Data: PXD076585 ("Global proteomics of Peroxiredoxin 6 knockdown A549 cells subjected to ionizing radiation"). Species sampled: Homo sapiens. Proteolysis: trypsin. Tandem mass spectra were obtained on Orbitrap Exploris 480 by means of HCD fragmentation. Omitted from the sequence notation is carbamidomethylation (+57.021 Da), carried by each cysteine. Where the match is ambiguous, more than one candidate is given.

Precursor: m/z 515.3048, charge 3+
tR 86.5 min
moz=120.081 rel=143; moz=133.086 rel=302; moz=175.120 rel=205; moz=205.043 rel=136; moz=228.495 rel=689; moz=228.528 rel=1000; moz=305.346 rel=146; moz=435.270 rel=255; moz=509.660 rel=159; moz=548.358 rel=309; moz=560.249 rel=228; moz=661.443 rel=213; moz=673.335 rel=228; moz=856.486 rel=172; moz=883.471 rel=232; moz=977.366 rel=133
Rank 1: not identified
Neutral mass: 1542.893 Da